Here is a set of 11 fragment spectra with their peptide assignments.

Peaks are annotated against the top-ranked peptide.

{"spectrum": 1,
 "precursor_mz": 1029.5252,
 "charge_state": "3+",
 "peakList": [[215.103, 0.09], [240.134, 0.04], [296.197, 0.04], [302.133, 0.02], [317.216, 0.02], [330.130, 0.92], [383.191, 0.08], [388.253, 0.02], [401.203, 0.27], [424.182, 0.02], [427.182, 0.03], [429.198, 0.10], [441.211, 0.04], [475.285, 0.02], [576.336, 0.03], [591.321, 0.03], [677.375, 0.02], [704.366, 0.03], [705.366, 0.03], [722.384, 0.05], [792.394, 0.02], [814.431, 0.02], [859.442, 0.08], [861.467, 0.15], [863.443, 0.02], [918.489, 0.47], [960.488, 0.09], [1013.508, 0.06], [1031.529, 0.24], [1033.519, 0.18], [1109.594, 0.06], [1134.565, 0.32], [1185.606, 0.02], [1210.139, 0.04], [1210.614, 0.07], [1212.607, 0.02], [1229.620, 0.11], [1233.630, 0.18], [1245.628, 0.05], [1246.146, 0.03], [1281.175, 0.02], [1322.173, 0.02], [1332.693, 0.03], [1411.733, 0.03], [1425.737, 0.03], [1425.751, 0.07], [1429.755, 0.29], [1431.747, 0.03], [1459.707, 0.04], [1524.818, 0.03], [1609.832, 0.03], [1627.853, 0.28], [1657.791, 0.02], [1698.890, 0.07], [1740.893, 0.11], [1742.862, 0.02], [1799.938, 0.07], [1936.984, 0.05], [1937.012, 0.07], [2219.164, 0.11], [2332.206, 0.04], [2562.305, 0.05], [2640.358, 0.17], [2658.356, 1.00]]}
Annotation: [(317.216, "y3"), (388.253, "y4"), (475.285, "y5"), (576.336, "y6"), (677.375, "y7"), (861.467, "y9"), (918.489, "y10"), (1033.519, "y11"), (1134.565, "y12"), (1233.630, "y13"), (1332.693, "y14"), (1429.755, "y15"), (1627.853, "y17"), (814.431, "y17^2+"), (1698.890, "y18"), (1799.938, "y19"), (1936.984, "y20"), (1109.594, "y23^2+"), (2332.206, "y24"), (1210.139, "y25^2+"), (1245.628, "y26^2+"), (1281.175, "y27^2+"), (2658.356, "y28"), (215.103, "b2"), (330.130, "b3"), (429.198, "b4"), (1459.707, "b15"), (1657.791, "b17"), (1411.733, "y15-H2O"), (1609.832, "y17-H2O"), (960.488, "y20-NH3^2+"), (2640.358, "y28-H2O"), (302.133, "a3"), (401.203, "a4"), (240.134, "int PAA"), (296.197, "int PVV"), (383.191, "int DVPA"), (427.182, "int DDVP"), (441.211, "int PAASN"), (591.321, "int PALHTA")]
Peptide matches:
1) VDDVPAASNPALHTAPTPVVTDGPSTTSAAVK	99%

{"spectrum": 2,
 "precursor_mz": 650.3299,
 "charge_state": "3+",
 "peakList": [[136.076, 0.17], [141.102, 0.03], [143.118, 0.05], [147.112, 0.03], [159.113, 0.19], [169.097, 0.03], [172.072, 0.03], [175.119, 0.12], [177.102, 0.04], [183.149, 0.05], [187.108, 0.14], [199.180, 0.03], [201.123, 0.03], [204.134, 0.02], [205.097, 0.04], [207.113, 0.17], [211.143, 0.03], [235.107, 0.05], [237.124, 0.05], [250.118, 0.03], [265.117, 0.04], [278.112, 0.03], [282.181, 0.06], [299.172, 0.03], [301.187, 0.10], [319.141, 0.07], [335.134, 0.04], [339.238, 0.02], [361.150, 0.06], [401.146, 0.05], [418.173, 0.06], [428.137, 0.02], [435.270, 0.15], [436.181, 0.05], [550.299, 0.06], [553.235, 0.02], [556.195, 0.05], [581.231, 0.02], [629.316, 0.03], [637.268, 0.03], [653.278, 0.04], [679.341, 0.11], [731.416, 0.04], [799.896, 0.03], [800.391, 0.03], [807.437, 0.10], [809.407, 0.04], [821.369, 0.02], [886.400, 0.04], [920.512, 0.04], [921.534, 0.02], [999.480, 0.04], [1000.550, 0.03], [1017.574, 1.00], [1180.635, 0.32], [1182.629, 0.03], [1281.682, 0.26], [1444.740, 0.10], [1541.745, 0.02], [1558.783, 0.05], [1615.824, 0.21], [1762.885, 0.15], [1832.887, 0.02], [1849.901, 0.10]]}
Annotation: [(175.119, "y1"), (435.270, "y3"), (550.299, "y4"), (679.341, "y5"), (807.437, "y6"), (920.512, "y7"), (1017.574, "y8"), (1180.635, "y9"), (1281.682, "y10"), (1444.740, "y11"), (1558.783, "y12"), (1615.824, "y13"), (1762.885, "y14"), (1849.901, "y15"), (187.108, "b2"), (1000.550, "y8-NH3"), (799.896, "y13-NH3^2+"), (1832.887, "y15-NH3"), (169.097, "b2-H2O"), (159.113, "a2"), (172.072, "int GN"), (177.102, "int FG-CO"), (183.149, "int PI-CO"), (205.097, "int FG"), (207.113, "int SF-CO"), (211.143, "int PI"), (235.107, "int SF"), (237.124, "int YT-CO"), (250.118, "int NY-CO"), (265.117, "int YT"), (278.112, "int NY"), (319.141, "int FGN"), (335.134, "int GNY"), (339.238, "int PIK"), (436.181, "int GNYT"), (136.076, "immonium Y"), (800.391, "y13-NH3^2+ M+1")]
Peptide matches:
1) VSFGNYTYPIKEDFLR	99%

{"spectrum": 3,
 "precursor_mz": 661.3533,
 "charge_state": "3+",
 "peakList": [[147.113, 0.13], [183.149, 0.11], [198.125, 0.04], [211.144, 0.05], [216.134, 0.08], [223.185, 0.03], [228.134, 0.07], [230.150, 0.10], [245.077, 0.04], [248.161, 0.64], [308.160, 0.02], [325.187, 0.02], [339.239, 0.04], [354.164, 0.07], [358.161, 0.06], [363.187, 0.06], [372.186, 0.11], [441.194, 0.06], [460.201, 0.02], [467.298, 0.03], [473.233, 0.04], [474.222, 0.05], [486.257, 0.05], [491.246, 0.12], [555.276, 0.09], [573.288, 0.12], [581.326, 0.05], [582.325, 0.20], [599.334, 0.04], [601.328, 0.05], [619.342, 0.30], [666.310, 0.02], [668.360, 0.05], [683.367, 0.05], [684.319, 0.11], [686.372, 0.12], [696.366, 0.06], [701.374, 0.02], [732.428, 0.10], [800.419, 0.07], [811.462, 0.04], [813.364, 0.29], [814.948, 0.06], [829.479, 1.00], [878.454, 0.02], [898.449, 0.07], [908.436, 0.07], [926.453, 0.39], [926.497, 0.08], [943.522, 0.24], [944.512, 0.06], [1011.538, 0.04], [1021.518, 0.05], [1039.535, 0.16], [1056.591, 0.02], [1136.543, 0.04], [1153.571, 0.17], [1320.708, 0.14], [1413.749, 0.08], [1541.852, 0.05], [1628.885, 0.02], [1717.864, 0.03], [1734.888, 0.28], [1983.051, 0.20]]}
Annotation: [(147.113, "y1"), (248.161, "y2"), (363.187, "y3"), (491.246, "y4"), (619.342, "y5"), (732.428, "y6"), (829.479, "y7"), (943.522, "y8"), (1413.749, "y12"), (1541.852, "y13"), (1628.885, "y14"), (814.948, "y14^2+"), (581.326, "y15^3+"), (354.164, "b3"), (441.194, "b4"), (684.319, "b6"), (813.364, "b7"), (926.453, "b8"), (1039.535, "b9"), (1153.571, "b10"), (1734.888, "b15"), (230.150, "y2-H2O"), (473.233, "y4-H2O"), (474.222, "y4-NH3"), (601.328, "y5-H2O"), (811.462, "y7-H2O"), (926.497, "y8-NH3"), (666.310, "b6-H2O"), (908.436, "b8-H2O"), (1021.518, "b9-H2O"), (1136.543, "b10-NH3"), (1717.864, "b15-NH3"), (898.449, "a8"), (1011.538, "a9"), (183.149, "int PI-CO"), (198.125, "int SK-H2O"), (211.144, "int PI"), (216.134, "int SK"), (228.134, "int LN"), (245.077, "int DE"), (325.187, "int LNP"), (339.239, "int PIK"), (358.161, "int DEL"), (372.186, "int KQD"), (460.201, "int SKDE"), (467.298, "int PIKQ"), (486.257, "int KDEL"), (582.325, "int PIKQD"), (683.367, "int PIKQDT")]
Peptide matches:
1) (pyro)-QEISKDELLNPIKQDTK	99%

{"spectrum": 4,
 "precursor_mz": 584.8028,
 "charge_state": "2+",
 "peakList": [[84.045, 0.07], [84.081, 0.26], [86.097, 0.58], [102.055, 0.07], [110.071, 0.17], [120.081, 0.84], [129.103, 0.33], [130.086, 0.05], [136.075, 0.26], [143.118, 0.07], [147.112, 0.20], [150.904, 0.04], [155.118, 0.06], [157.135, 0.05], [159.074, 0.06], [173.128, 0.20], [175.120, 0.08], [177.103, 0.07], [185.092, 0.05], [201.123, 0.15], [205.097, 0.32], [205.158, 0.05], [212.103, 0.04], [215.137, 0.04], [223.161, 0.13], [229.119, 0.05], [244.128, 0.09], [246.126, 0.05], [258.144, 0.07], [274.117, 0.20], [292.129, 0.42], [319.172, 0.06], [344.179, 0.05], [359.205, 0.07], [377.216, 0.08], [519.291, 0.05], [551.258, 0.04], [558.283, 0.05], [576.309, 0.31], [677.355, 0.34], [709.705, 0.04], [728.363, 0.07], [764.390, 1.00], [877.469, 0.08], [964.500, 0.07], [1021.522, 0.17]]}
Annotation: [(175.120, "y1"), (319.172, "y3"), (519.291, "y5"), (576.309, "y6"), (677.355, "y7"), (764.390, "y8"), (877.469, "y9"), (964.500, "y10"), (1021.522, "y11"), (205.097, "b2"), (292.129, "b3"), (274.117, "b3-H2O"), (177.103, "a2"), (159.074, "int TG"), (173.128, "int SL-CO"), (201.123, "int SL"), (244.128, "int VGS"), (258.144, "int GSL"), (86.097, "immonium L/I"), (120.081, "immonium F")]
Peptide matches:
1) FGSLSTGTVGSR	99%

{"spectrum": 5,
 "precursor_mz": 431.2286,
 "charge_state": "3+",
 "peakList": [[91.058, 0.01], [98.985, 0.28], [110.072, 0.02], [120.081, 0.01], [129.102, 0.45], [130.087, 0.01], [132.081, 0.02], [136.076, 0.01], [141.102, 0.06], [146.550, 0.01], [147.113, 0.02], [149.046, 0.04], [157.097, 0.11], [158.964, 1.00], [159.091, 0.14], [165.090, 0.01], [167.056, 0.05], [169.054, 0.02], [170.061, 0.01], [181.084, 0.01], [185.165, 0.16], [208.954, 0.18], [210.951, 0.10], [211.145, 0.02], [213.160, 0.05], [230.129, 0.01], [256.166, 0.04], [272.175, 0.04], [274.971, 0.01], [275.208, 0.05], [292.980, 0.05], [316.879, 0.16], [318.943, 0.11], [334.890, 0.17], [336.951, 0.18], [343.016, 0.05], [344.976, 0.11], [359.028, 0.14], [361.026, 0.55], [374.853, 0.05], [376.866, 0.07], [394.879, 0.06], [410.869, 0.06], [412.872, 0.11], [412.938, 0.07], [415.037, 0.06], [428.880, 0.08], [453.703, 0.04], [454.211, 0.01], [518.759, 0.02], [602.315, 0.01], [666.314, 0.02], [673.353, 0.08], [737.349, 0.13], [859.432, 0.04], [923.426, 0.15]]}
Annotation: [(147.113, "y1"), (275.208, "y2"), (666.314, "y5"), (737.349, "y6"), (923.426, "y7"), (518.759, "y8^2+"), (157.097, "b2"), (256.166, "b3"), (130.087, "y1-NH3"), (602.315, "y5-CH4SO"), (673.353, "y6-CH4SO"), (859.432, "y7-CH4SO"), (453.703, "y7-NH3^2+"), (129.102, "a2"), (159.091, "immonium W")]
Peptide matches:
1) GVVLWAEM(ox)DKK	99%

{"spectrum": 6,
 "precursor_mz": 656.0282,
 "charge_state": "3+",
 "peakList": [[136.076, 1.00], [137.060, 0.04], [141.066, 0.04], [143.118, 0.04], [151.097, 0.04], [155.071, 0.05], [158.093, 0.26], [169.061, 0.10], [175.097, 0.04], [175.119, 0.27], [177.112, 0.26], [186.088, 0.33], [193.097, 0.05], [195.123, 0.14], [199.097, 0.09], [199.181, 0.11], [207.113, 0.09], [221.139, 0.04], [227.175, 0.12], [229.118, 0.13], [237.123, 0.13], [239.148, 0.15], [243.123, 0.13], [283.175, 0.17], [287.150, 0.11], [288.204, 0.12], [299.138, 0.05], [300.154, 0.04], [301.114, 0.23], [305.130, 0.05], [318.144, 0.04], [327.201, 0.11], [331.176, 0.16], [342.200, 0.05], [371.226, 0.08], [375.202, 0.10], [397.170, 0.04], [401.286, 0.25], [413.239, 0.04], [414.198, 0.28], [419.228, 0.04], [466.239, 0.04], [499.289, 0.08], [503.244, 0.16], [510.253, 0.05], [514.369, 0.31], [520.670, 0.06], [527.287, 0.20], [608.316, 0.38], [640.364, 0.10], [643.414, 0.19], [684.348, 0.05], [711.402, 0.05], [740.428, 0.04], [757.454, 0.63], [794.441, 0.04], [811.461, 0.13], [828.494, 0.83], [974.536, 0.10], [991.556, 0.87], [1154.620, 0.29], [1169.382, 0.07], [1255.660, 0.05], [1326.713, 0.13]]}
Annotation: [(175.119, "y1"), (288.204, "y2"), (401.286, "y3"), (514.369, "y4"), (643.414, "y5"), (757.454, "y6"), (828.494, "y7"), (991.556, "y8"), (1154.620, "y9"), (1255.660, "y10"), (1326.713, "y11"), (186.088, "b2"), (301.114, "b3"), (414.198, "b4"), (527.287, "b5"), (640.364, "b6"), (711.402, "b7"), (740.428, "y6-NH3"), (811.461, "y7-NH3"), (974.536, "y8-NH3"), (169.061, "b2-NH3"), (397.170, "b4-NH3"), (510.253, "b5-NH3"), (794.441, "b8-H2O"), (158.093, "a2"), (499.289, "a5"), (199.181, "int LI-CO"), (227.175, "int LI"), (229.118, "int DL"), (300.154, "int ADL"), (342.200, "int DLI"), (413.239, "int ADLI"), (136.076, "immonium Y")]
Peptide matches:
1) NADLILATYYANELLLR	99%

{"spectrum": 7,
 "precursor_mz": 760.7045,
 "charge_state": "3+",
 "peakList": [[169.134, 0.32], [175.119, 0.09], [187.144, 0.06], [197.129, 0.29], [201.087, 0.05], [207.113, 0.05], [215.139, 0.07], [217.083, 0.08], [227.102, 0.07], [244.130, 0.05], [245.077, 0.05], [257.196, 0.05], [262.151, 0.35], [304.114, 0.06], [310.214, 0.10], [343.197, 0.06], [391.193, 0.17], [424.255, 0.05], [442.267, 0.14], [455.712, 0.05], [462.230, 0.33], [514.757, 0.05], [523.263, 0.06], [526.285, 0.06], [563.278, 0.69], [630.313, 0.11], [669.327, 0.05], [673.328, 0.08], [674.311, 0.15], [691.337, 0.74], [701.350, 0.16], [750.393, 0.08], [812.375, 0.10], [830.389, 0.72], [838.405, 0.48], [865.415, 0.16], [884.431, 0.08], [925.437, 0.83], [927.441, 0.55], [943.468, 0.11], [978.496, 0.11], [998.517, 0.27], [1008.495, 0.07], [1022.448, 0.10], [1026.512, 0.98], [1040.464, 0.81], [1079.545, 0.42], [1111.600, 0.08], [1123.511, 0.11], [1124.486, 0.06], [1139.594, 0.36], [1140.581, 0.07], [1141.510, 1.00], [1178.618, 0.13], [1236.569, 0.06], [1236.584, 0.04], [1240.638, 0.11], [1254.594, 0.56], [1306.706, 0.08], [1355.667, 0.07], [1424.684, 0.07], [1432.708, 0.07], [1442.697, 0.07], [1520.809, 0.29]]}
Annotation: [(175.119, "y1"), (262.151, "y2"), (391.193, "y3"), (462.230, "y4"), (563.278, "y5"), (691.337, "y6"), (838.405, "y7"), (925.437, "y8"), (1040.464, "y9"), (1141.510, "y10"), (1254.594, "y11"), (257.196, "b2"), (630.313, "b5"), (701.350, "b6"), (830.389, "b7"), (927.441, "b8"), (1026.512, "b9"), (1139.594, "b10"), (1240.638, "b11"), (1355.667, "b12"), (1442.697, "b13"), (673.328, "y6-H2O"), (674.311, "y6-NH3"), (1022.448, "y9-H2O"), (1123.511, "y10-H2O"), (1124.486, "y10-NH3"), (1236.584, "y11-H2O"), (1432.708, "y13-H2O"), (812.375, "b7-H2O"), (455.712, "b8-NH3^2+"), (1008.495, "b9-H2O"), (669.327, "b12-H2O^2+"), (1424.684, "b13-H2O"), (998.517, "a9"), (1111.600, "a10"), (169.134, "int PV-CO"), (187.144, "int LT-CO"), (197.129, "int PV"), (201.087, "int EA"), (215.139, "int LT"), (217.083, "int TD"), (227.102, "int EP"), (244.130, "int KD"), (245.077, "int DE"), (304.114, "int TDS"), (310.214, "int PVL"), (526.285, "int PVLTD")]
Peptide matches:
1) KKDEEAEPVLTDSFQTAESR	99%

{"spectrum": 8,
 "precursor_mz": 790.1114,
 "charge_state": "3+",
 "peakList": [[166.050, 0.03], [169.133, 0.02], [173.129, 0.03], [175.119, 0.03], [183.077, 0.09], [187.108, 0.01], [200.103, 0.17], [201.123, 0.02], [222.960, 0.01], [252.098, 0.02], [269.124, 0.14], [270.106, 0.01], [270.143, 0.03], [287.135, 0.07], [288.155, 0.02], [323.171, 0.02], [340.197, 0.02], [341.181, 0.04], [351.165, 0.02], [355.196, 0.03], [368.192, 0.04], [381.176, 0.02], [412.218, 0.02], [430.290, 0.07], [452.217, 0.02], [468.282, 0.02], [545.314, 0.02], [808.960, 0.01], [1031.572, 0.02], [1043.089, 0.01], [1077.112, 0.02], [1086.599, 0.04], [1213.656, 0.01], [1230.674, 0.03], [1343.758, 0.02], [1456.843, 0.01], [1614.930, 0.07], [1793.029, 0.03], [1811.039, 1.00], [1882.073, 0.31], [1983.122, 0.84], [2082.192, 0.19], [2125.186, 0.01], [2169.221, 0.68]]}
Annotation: [(175.119, "y1"), (430.290, "y3"), (545.314, "y4"), (1230.674, "y11"), (1343.758, "y12"), (1456.843, "y13"), (1614.930, "y15"), (1811.039, "y17"), (1882.073, "y18"), (1983.122, "y19"), (2082.192, "y20"), (2169.221, "y21"), (200.103, "b2"), (287.135, "b3"), (1213.656, "y11-NH3"), (1793.029, "y17-H2O"), (183.077, "b2-NH3"), (269.124, "b3-H2O"), (270.106, "b3-NH3"), (368.192, "b4-H2O"), (173.129, "int VT-CO"), (187.108, "int SV"), (201.123, "int VT"), (270.143, "int TAP"), (288.155, "int SVT"), (355.196, "int APVS"), (468.282, "int PVSAI")]
Peptide matches:
1) AQSVTAPVSAIITAVSVVEDVRR	99%

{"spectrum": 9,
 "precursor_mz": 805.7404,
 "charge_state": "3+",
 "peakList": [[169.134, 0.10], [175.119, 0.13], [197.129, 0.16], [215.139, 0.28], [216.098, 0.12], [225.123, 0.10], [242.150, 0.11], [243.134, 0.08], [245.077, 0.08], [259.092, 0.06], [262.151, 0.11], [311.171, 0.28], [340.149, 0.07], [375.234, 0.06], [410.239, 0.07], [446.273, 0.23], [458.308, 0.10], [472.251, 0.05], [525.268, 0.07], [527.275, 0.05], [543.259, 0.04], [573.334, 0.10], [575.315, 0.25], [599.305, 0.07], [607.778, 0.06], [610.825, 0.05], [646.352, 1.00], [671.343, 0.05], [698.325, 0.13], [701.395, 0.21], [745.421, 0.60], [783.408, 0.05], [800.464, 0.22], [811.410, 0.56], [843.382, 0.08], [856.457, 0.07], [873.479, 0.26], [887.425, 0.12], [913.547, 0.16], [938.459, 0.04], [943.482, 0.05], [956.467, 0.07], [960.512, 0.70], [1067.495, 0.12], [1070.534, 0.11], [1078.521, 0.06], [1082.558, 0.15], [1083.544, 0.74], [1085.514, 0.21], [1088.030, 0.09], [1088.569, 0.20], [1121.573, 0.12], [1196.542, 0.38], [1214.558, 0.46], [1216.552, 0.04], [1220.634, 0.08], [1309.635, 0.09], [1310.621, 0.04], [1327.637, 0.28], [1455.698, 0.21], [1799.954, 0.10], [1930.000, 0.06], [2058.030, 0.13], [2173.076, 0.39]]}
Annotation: [(175.119, "y1"), (262.151, "y2"), (375.234, "y3"), (446.273, "y4"), (575.315, "y5"), (646.352, "y6"), (745.421, "y7"), (873.479, "y8"), (960.512, "y9"), (1088.569, "y10"), (1799.954, "y16"), (2058.030, "y18"), (2173.076, "y19"), (243.134, "b2"), (843.382, "b7"), (956.467, "b8"), (1085.514, "b9"), (543.259, "b9^2+"), (1214.558, "b10"), (607.778, "b10^2+"), (1327.637, "b11"), (1455.698, "b12"), (856.457, "y8-NH3"), (943.482, "y9-NH3"), (472.251, "y9-NH3^2+"), (1078.521, "y19-NH3^2+"), (225.123, "b2-H2O"), (340.149, "b3-H2O"), (938.459, "b8-H2O"), (1067.495, "b9-H2O"), (1196.542, "b10-H2O"), (1309.635, "b11-H2O"), (1310.621, "b11-NH3"), (215.139, "a2"), (216.098, "int QS"), (242.150, "int LQ"), (245.077, "int DE"), (259.092, "int EE")]
Peptide matches:
1) ELDEEARLEELQSQVAEALSR	99%

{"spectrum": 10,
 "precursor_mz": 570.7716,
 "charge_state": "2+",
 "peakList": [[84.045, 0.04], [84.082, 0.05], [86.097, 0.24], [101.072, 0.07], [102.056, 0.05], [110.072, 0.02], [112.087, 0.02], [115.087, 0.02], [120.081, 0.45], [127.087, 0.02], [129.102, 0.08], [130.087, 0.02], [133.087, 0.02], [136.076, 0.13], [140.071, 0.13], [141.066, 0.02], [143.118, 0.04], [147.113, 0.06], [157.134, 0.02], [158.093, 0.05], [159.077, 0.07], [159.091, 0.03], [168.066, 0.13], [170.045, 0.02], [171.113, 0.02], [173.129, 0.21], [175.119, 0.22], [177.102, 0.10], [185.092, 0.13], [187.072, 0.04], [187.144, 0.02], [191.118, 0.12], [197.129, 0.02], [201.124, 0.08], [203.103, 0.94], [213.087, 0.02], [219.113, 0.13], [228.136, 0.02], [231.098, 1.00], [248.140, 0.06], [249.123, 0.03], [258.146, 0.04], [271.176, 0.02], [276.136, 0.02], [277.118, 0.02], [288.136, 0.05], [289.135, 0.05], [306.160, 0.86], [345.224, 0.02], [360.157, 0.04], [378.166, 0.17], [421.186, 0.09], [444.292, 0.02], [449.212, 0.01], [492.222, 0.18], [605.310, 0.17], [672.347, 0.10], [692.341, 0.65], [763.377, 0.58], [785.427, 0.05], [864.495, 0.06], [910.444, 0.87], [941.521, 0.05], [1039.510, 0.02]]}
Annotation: [(175.119, "y1"), (306.160, "y2"), (421.186, "y3"), (492.222, "y4"), (605.310, "y5"), (692.341, "y6"), (763.377, "y7"), (910.444, "y8"), (231.098, "b2"), (378.166, "b3"), (158.093, "y1-NH3"), (289.135, "y2-NH3"), (213.087, "b2-H2O"), (360.157, "b3-H2O"), (203.103, "a2"), (141.066, "int AS-H2O"), (159.077, "int AS"), (173.129, "int SL-CO"), (187.072, "int AD"), (191.118, "int FA-CO"), (201.124, "int SL"), (219.113, "int FA"), (249.123, "int EF-CO"), (277.118, "int EF"), (84.045, "immonium E-H2O"), (86.097, "immonium L/I"), (102.056, "immonium E"), (112.087, "immonium R-NH3"), (120.081, "immonium F")]
Peptide matches:
1) TEFASLADMR	99%

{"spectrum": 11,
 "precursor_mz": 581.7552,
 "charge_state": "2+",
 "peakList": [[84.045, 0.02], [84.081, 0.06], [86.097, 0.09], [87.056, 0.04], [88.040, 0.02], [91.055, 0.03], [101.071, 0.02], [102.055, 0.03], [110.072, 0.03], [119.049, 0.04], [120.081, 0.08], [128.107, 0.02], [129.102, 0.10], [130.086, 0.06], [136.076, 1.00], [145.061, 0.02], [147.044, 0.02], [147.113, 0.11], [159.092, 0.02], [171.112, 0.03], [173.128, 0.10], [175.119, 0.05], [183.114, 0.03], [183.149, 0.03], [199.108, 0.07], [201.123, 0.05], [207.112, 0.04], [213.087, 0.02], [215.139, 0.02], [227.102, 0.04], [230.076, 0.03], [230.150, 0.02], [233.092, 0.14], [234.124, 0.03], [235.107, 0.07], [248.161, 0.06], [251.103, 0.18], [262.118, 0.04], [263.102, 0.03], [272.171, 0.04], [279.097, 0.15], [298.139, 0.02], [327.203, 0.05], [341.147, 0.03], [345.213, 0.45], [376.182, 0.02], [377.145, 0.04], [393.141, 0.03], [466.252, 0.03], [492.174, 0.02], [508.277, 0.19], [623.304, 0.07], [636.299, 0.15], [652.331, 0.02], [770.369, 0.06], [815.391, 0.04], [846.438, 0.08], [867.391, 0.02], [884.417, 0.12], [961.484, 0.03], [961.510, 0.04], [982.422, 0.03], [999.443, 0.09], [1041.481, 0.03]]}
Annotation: [(147.113, "y1"), (248.161, "y2"), (345.213, "y3"), (508.277, "y4"), (623.304, "y5"), (770.369, "y6"), (884.417, "y7"), (999.443, "y8"), (279.097, "b2"), (393.141, "b3"), (129.102, "y1-H2O"), (130.086, "y1-NH3"), (230.150, "y2-H2O"), (327.203, "y3-H2O"), (867.391, "y7-NH3"), (982.422, "y8-NH3"), (251.103, "a2"), (171.112, "int PT-CO"), (199.108, "int PT"), (230.076, "int DN"), (234.124, "int NF-CO"), (235.107, "int FD-CO"), (262.118, "int NF"), (263.102, "int FD"), (377.145, "int DNF"), (492.174, "int DNFD"), (84.081, "immonium K-NH3"), (87.056, "immonium N"), (88.040, "immonium D"), (120.081, "immonium F"), (136.076, "immonium Y")]
Peptide matches:
1) YDNFDYPTK	99%

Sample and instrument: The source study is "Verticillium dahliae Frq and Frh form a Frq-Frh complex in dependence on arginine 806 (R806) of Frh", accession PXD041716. The sample was sourced from Verticillium dahliae JR2. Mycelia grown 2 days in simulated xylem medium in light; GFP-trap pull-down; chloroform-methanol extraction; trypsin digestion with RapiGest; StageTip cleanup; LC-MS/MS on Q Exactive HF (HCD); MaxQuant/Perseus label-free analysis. The digesting enzyme was trypsin. Instrument = Q Exactive HF. The software merged each recognised isotope cluster into one peak at charge 1.